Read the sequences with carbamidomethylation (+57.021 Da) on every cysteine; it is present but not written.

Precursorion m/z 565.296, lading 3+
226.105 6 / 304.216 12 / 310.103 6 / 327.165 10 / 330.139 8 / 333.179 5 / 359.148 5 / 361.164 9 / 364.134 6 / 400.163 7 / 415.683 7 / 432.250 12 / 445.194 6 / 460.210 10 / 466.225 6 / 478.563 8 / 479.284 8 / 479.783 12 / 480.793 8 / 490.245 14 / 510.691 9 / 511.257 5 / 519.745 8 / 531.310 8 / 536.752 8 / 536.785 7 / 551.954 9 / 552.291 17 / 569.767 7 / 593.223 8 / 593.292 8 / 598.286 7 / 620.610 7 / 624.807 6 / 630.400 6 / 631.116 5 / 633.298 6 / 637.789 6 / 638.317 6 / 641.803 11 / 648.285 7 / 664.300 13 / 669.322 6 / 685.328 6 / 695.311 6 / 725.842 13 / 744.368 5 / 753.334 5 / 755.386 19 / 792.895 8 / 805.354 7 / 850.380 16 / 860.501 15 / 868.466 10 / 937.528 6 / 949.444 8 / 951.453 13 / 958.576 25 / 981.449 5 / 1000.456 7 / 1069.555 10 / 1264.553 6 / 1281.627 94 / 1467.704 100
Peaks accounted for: 333.18 is y3; 432.25 is y4; 755.39 is y6; 868.47 is y7; 1069.56 is y9; 1281.63 is y11; 1467.70 is y12; 725.84 is y12-NH3²⁺
Peptide call: IIWPDNSIHWVEGK
Match probability: 0.99
PTMs: none | Calculated monoisotopic mass: 1692.8624 Da | Backbone bonds with an ion: 7 of 13 | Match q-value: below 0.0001 | Protein match: histidine kinase (SAMN05444388_102406, A0A1M5J6Y5) | Protein's organism: Flavobacterium johnsoniae | Order not shown by the fragments: P4-D5, N6-S7, H9-W10, E12-K14

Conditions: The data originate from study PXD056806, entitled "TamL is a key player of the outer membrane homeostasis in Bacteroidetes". Taxonomy: Flavobacterium johnsoniae. The sample: medium: CYE medium. Digestion protease: trypsin. MS used: timsTOF Pro.